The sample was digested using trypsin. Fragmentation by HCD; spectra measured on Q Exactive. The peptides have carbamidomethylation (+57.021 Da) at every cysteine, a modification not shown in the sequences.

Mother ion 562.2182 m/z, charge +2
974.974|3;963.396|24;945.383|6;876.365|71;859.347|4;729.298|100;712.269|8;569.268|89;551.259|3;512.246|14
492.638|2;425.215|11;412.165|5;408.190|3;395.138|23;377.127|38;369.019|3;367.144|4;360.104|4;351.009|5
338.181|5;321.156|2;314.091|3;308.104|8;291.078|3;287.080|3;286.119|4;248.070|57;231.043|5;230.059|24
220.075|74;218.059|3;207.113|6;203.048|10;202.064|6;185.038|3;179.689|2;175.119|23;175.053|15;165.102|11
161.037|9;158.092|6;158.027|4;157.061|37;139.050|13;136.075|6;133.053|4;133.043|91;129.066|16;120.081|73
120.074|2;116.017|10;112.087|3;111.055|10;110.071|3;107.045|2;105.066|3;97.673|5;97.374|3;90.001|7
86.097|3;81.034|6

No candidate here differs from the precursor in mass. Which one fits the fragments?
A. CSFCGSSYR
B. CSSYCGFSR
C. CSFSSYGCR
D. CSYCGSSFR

A - CSFCGSSYR. Compare the matched b and y ions: 10 for A, 4 for B, 6 for C and 4 for D.

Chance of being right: 99%
Fragment annotation: 112.087 Imm-R-NH3; 120.081 Imm-F; 133.043 a1; 136.075 Imm-Y; 158.092 y1-NH3; 175.119 y1; 218.059 CG internal; 220.075 a2; 230.059 b2-H2O; 248.070 b2; 308.104 FC internal; 321.156 y2-NH3; 338.181 y2; 367.144 a3; 377.127 b3-H2O; 395.138 b3; 408.190 y3-NH3; 425.215 y3; 512.246 y4; 551.259 y5-H2O; 569.268 y5; 712.269 y6-NH3; 729.298 y6; 859.347 y7-NH3; 876.365 y7; 945.383 y8-H2O; 963.396 y8